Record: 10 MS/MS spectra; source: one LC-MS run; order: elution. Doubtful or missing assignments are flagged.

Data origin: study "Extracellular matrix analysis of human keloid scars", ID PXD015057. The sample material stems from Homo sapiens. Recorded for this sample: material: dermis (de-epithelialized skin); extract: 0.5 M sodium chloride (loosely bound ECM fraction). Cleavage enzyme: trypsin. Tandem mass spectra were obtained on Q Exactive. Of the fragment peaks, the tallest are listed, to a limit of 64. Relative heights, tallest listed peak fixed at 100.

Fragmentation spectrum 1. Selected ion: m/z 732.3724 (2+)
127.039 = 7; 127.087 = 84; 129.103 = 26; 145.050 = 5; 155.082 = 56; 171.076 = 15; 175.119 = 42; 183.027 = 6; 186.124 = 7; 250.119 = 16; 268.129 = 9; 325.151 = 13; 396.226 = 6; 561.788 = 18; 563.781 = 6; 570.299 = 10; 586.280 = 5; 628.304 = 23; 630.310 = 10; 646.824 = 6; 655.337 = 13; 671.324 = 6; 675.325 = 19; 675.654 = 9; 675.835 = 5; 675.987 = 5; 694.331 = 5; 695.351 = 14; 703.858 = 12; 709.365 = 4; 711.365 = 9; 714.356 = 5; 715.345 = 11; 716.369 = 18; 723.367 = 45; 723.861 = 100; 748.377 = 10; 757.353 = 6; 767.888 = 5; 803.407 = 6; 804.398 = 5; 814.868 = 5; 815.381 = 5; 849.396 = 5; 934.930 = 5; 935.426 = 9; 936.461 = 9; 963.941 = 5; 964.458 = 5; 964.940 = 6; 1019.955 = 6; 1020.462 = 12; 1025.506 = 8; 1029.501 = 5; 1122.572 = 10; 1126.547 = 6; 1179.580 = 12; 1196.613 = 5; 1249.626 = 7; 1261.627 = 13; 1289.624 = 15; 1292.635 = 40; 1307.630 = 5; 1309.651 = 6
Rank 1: GPP[+15.9949]GPP[+15.9949]GRP[+15.9949]GNSGIR [low, 40%]; alternatively another sequence or form [low, 60%]
Peak assignments: prec-NH3++ = 723.861 | a2 = 127.087 | b2 = 155.082 | prec-H2O++ = 723.367 | y1 = 175.119 | y13-NH3 = 1292.635 | y11-NH3++ = 561.788 | y7 = 716.369 | b3-H2O = 250.119 | internal-P[+15.9949]G = 171.076 | b14 = 1289.624 | y14-NH3++ = 695.351 | b4 = 325.151 | a14 = 1261.627 | y13++ = 655.337 | y12-NH3 = 1179.580 | y14++ = 703.858 | y11++ = 570.299 | b8 = 748.377 | y11-NH3 = 1122.572 | b3 = 268.129 | y10-NH3 = 1025.506 | y13 = 1309.651 | y13-NH3++ = 646.824 | y12 = 1196.613

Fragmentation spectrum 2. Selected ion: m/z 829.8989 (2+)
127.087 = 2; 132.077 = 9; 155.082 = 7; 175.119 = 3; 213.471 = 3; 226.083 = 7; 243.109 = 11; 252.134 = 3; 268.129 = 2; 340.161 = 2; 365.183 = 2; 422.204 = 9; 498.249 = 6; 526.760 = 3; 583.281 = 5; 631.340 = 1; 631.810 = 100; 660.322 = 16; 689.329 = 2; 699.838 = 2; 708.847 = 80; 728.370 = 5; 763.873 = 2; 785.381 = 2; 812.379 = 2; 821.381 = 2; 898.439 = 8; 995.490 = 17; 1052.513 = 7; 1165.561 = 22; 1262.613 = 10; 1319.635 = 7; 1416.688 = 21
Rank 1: NQPGPP[+15.9949]GPP[+15.9949]GPP[+15.9949]GSAGAR [medium, 70%]; alternatively another sequence or form [very low, 30%]
Peak assignments: y14++ = 631.810 | y16++ = 708.847 | y13 = 1165.561 | y16 = 1416.688 | y11 = 995.490 | y15++ = 660.322 | b2 = 243.109 | y14 = 1262.613 | internal-PGPP[+15.9949]G = 422.204 | y10 = 898.439 | y15 = 1319.635 | internal-PG = 155.082 | y12 = 1052.513 | b2-NH3 = 226.083 | y11++ = 498.249 | y8 = 728.370 | y13++ = 583.281 | y1 = 175.119 | y12++ = 526.760 | internal-PGP = 252.134 | internal-GPP[+15.9949] = 268.129 | y17-H2O++ = 763.873 | internal-PG-CO = 127.087 | internal-PGPP[+15.9949] = 365.183 | y16-H2O++ = 699.838 | b3 = 340.161 | prec-NH3++ = 821.381

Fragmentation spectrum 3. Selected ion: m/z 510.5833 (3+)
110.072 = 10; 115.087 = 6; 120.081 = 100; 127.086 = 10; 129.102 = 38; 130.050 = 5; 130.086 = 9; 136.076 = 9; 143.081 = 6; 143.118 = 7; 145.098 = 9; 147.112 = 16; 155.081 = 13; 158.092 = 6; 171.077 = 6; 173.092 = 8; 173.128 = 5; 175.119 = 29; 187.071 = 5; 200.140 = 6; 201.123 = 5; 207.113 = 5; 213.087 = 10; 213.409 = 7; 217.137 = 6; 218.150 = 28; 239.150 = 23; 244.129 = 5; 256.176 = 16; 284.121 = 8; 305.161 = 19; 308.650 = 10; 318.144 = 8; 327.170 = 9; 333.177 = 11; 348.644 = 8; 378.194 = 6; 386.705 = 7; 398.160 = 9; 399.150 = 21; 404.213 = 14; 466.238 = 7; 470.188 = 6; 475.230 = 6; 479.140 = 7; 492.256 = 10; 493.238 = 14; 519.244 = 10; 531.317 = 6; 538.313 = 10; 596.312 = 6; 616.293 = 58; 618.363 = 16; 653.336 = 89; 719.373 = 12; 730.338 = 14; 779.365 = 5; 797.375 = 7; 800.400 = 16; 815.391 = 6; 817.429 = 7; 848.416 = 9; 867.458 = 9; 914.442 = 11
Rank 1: VRPANDFNPDADAK [high, 99%]
Theoretical neutral mass: 1528.7270 Da; Share of listed intensity explained: 61%; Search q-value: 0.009
Peak assignments: b2-NH3++ = 120.081 | b6 = 653.336 | y6 = 616.293 | y1-H2O = 129.102 | y2 = 218.150 | b2-NH3 = 239.150 | internal-PDAD = 399.150 | b2 = 256.176 | b7 = 800.400 | y1 = 147.112 | y4 = 404.213 | y7 = 730.338 | y3 = 333.177 | b8 = 914.442 | b5 = 538.313 | y6++ = 308.650 | internal-PD = 213.087 | y5 = 519.244 | b6++ = 327.170 | y1-NH3 = 130.086 | internal-PDADA = 470.188 | y2-H2O = 200.140 | internal-DA = 187.071 | y2-NH3 = 201.123

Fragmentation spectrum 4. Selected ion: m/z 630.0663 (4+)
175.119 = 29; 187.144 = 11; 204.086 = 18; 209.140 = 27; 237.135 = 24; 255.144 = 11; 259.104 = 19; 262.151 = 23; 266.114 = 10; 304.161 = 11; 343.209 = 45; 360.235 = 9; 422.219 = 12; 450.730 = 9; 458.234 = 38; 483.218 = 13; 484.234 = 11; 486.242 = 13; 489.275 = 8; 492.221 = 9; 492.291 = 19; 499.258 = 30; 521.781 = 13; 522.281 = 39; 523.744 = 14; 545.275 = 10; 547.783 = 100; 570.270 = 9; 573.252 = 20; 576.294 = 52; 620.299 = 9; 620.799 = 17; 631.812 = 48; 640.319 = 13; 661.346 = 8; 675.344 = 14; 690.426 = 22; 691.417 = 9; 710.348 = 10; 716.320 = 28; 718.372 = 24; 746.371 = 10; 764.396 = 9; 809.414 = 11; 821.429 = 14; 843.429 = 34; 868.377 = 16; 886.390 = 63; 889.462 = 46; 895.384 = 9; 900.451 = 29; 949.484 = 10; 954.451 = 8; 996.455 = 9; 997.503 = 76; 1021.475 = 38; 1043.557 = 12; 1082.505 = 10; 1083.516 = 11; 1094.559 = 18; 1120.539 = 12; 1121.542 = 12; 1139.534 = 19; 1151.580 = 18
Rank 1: GDTGAKGEP[+15.9949]GPVGVQGPPGPAGEEGKR [medium, 75%]; alternatively another sequence or form [very low, 25%]
Peak assignments: y11++ = 547.783 | y10 = 997.503 | b10 = 886.390 | y12++ = 576.294 | y13-NH3++ = 631.812 | y3-NH3 = 343.209 | y8 = 843.429 | y10++ = 499.258 | y9 = 900.451 | y1 = 175.119 | b8 = 716.320 | y15++ = 718.372 | b13 = 1139.534 | y12 = 1151.580 | y11 = 1094.559 | b10-H2O = 868.377 | y6 = 675.344 | y13++ = 640.319 | b11-H2O++ = 483.218 | y8++ = 422.219 | b12 M+1 = 1083.516 | b12 = 1082.505 | y7 = 746.371 | y9++ = 450.730 | b11++ = 492.221 | b13++ = 570.270 | y3 = 360.235 | y4 = 489.275

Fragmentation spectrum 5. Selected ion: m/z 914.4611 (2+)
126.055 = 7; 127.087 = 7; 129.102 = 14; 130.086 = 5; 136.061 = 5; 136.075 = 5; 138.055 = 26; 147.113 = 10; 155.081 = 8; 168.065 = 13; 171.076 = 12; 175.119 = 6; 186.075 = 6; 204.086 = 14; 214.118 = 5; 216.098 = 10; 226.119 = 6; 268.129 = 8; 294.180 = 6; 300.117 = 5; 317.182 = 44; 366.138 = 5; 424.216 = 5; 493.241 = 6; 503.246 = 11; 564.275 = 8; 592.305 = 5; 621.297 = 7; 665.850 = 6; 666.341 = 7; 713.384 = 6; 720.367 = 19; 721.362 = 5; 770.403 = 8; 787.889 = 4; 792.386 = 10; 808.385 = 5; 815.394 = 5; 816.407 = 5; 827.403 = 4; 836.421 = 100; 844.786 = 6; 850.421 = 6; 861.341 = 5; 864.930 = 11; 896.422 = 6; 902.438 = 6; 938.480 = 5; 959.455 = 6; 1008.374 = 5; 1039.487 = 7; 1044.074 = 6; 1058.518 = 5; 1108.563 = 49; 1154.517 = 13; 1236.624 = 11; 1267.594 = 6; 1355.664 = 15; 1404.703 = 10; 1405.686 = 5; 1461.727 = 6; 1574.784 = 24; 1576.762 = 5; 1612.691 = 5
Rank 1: VGPP[+15.9949]GPAGAP[+15.9949]GPAGPLGEP[+15.9949]GK [medium, 75%]; alternatively another sequence or form [very low, 25%]
Peak assignments: y19++ = 836.421 | y12 = 1108.563 | y3 = 317.182 | y18 = 1574.784 | b9 = 720.367 | a2 = 129.102 | internal-P[+15.9949]G = 171.076 | y14 = 1236.624 | y20++ = 864.930 | y5 = 503.246 | y1 = 147.113 | y16 = 1404.703 | internal-GP = 155.081 | internal-GPP[+15.9949] = 268.129 | y8 = 770.403 | internal-GP-CO = 127.087 | internal-GPA = 226.119 | y7 = 713.384 | y17 = 1461.727 | internal-PP[+15.9949]GPAG = 493.241 | b7 = 592.305 | y10 = 938.480 | y1-NH3 = 130.086 | b10-H2O = 815.394 | b5 = 424.216 | internal-GEP[+15.9949] = 300.117 | b13 = 1058.518 | y19-H2O++ = 827.403 | y18++ = 787.889

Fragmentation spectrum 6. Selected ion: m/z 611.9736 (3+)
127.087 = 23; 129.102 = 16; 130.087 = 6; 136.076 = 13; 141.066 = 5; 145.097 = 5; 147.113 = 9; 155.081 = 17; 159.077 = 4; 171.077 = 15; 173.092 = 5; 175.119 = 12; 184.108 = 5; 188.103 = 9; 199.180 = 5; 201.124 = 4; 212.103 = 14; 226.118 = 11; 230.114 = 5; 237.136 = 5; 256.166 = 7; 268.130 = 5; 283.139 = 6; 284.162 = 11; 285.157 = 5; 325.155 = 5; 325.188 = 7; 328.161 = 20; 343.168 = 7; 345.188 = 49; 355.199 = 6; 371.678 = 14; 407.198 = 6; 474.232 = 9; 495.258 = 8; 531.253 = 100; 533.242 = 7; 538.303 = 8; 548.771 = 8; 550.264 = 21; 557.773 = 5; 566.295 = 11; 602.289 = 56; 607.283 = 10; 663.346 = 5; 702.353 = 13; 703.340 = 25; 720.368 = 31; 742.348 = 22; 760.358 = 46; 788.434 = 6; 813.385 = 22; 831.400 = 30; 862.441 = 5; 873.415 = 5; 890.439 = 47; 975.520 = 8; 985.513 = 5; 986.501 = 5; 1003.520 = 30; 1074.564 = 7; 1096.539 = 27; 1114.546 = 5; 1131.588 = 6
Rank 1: GPP[+15.9949]GPQGLP[+15.9949]GLAGTAGEP[+15.9949]GR [medium, 65%]; alternatively another sequence or form [very low, 35%]
Peak assignments: y5 = 531.253 | y6 = 602.289 | y3 = 345.188 | b10 = 890.439 | y8 = 760.358 | b8 = 720.368 | y9 = 831.400 | b11 = 1003.520 | y12-H2O = 1096.539 | y7 = 703.340 | a2 = 127.087 | y9-H2O = 813.385 | y8-H2O = 742.348 | b6 = 550.264 | y3-NH3 = 328.161 | b2 = 155.081 | internal-P[+15.9949]G = 171.077 | internal-AGT-H2O = 212.103 | y8-H2O++ = 371.678 | b8-H2O = 702.353 | y1 = 175.119 | internal-GLP[+15.9949] = 284.162 | internal-PQ = 226.118 | internal-P[+15.9949]GPQGL = 566.295 | b7 = 607.283 | y4 = 474.232 | y12-H2O++ = 548.771 | a11 = 975.520 | b12 = 1074.564 | y7-H2O++ = 343.168 | b6-NH3 = 533.242 | y9-H2O++ = 407.198 | b13 = 1131.588 | internal-P[+15.9949]GLA = 355.199 | internal-GPQ = 283.139 | b11-NH3 = 986.501 | internal-TA-CO = 145.097 | b10-NH3 = 873.415 | a10 = 862.441 | internal-AGT = 230.114 | b3 = 268.130 | b11-H2O = 985.513 | internal-GT-H2O = 141.066 | y12++ = 557.773 | b4 = 325.155 | internal-TA = 173.092 | y12 = 1114.546 | internal-GT = 159.077

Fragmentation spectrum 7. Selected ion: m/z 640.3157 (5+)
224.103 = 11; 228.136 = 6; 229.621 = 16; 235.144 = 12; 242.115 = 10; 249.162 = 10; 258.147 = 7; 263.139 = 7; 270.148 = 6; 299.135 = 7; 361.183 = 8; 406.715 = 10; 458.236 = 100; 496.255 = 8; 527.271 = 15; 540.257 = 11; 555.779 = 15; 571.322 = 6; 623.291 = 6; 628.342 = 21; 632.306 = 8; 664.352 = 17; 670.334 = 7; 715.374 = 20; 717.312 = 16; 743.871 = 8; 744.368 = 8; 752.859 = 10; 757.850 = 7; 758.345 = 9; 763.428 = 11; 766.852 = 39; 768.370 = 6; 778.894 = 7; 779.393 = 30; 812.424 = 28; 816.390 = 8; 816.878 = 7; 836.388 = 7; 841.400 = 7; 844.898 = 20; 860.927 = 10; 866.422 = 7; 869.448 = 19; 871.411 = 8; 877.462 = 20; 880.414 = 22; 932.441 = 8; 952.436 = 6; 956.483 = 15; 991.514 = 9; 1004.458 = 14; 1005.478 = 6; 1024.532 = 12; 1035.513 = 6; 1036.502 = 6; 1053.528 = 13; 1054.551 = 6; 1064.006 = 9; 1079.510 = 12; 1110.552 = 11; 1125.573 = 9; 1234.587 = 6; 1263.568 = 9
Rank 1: GPSGPP[+15.9949]GPDGNKGEP[+15.9949]GVVGAVGTAGPSGPSGLPGER [medium, 65%]; alternatively another sequence or form [very low, 35%]
Peak assignments: y4 = 458.236 | b17++ = 766.852 | y8 = 812.424 | b20++ = 880.414 | y6 = 628.342 | b19++ = 844.898 | y7 = 715.374 | y9 = 869.448 | y4++ = 229.621 | b16++ = 717.312 | y12++ = 555.779 | y11++ = 527.271 | y10 = 956.483 | y11 = 1053.528 | y12 = 1110.552 | b3-H2O = 224.103 | y8++ = 406.715 | b3 = 242.115 | b25-H2O++ = 1064.006 | b14 = 1263.568 | b17-NH3++ = 758.345 | b20-H2O++ = 871.411 | b18++ = 816.390 | y3 = 361.183 | b4 = 299.135 | y15++ = 670.334 | b17-H2O++ = 757.850 | b19-NH3++ = 836.388 | internal-VGT = 258.147 | y5 = 571.322 | internal-VGA = 228.136 | y11-H2O = 1035.513 | y11-NH3 = 1036.502

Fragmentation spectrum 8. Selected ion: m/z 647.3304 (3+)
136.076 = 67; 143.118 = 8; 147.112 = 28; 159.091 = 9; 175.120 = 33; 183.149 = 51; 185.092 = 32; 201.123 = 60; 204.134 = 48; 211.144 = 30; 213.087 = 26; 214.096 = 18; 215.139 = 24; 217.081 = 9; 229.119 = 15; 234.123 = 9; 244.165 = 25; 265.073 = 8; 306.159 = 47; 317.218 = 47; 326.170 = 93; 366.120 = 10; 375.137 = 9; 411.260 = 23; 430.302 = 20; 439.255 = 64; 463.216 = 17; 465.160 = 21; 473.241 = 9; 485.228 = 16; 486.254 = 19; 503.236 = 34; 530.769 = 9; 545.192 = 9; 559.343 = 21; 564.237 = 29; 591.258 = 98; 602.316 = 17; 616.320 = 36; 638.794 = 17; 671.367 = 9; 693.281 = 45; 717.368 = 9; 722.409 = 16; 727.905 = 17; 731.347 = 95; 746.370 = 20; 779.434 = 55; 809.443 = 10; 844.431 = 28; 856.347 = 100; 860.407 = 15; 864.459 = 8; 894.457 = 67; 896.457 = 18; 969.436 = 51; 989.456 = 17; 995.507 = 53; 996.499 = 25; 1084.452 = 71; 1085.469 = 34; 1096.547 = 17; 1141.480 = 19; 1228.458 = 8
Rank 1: DIKEAGN[+0.9840]ITTDGYEILGK via the M+2 peak [fairly high, 85%]; alternatively another sequence or form [very low, 15%]
Theoretical neutral mass: 1936.9630 Da; Share of listed intensity explained: 29%
Peak assignments: y8 = 894.457 | Imm-Y = 136.076 | a2 = 201.123 | y7 = 779.434 | y9 = 995.507 | y2 = 204.134 | y3 = 317.218 | y1 = 147.112 | y5 = 559.343 | internal-DGYE = 465.160 | y4 = 430.302 | b4 = 486.254 | internal-GYEI = 463.216 | y10 = 1096.547 | y6 = 722.409 | b2 = 229.119

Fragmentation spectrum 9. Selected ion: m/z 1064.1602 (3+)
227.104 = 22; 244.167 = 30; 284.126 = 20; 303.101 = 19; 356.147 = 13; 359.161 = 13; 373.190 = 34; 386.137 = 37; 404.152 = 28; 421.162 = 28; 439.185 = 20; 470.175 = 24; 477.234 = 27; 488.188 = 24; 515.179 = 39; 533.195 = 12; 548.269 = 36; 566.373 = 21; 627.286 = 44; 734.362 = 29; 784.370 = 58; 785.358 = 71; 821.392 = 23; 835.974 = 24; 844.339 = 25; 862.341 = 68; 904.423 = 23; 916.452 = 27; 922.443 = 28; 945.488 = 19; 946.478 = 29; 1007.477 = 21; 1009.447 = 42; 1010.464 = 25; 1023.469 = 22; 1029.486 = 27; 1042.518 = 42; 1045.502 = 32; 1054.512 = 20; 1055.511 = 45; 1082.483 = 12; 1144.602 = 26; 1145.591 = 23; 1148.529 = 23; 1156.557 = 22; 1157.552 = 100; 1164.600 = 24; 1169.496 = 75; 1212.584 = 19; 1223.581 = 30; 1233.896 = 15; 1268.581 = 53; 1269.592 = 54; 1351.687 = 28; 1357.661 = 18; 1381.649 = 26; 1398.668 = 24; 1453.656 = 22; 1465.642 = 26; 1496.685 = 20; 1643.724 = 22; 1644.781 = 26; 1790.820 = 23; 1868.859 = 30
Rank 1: SRGPGGN[+0.9840]SAPFQLQM[+15.9949]FDIVC[+57.0215]STSWANTDK via the M+2 peak [fairly high, 90%]
Theoretical neutral mass: 3187.4339 Da; Share of listed intensity explained: 43%
Peak assignments: b12 = 1157.552 | y10 = 1169.496 | b9 = 785.358 | y11 M+1 = 1269.592 | y11 = 1268.581 | b7 = 627.286 | y9 = 1009.447 | y5 = 548.269 | internal-PFQ = 373.190 | y6 = 734.362 | y8 = 922.443 | y4 = 477.234 | b11 = 1029.486 | y12 = 1381.649 | b19++ = 1010.464 | b14 = 1398.668 | b17-NH3 = 1790.820 | y7 = 821.392 | b17++ = 904.423 | y14 = 1643.724 | y17-H2O++ = 1007.477 | y13 = 1496.685 | y6-NH3++ = 359.161

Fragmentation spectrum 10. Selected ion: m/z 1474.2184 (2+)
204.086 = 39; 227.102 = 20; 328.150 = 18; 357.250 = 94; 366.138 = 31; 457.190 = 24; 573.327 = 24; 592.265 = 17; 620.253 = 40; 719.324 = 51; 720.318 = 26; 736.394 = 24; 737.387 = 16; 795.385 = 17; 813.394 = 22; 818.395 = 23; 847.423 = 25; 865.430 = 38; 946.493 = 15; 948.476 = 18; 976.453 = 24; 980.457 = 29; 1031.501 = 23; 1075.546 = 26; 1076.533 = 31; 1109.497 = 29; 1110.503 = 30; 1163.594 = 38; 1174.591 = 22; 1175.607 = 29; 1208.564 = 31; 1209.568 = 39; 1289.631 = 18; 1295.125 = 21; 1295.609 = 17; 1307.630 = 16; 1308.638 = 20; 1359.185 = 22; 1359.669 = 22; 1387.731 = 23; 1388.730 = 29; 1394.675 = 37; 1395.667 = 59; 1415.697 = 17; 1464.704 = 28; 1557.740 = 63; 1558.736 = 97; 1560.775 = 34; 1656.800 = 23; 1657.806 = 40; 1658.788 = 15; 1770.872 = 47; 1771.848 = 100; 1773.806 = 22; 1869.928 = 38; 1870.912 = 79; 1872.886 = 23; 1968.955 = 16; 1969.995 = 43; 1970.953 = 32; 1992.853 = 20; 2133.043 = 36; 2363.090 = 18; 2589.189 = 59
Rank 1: DLKPETEYVVN[+0.9840]VYSVVEDEYSEPLK via the M+2 peak [fairly high, 90%]
Theoretical neutral mass: 2944.4117 Da; Share of listed intensity explained: 68%
Peak assignments: y15 = 1771.848 | y13 M+1 = 1558.736 | y3 = 357.250 | y16 = 1870.912 | y13 = 1557.740 | b22 = 2589.189 | y12 M+1 = 1395.667 | internal-PETEYV = 719.324 | y17 = 1969.995 | internal-PETEY = 620.253 | y14 M+1 = 1657.806 | y10 M+1 = 1209.568 | y7 = 865.430 | y12 = 1394.675 | y18 = 2133.043 | y10 = 1208.564 | y9 M+1 = 1110.503 | y9 = 1109.497 | y8 = 980.457 | prec-NH3++ = 1464.704 | b9 = 1075.546 | y7-H2O = 847.423 | y6 = 736.394 | internal-PETE = 457.190 | y5 = 573.327 | b8 = 976.453 | y14 = 1656.800 | b7 = 813.394 | b10 = 1174.591 | y22++ = 1295.125 | internal-PE = 227.102 | y11 M+1 = 1308.638 | b11 = 1289.631 | y20 = 2363.090 | internal-PET = 328.150 | y24++ = 1415.697 | b7-H2O = 795.385 | y11 = 1307.630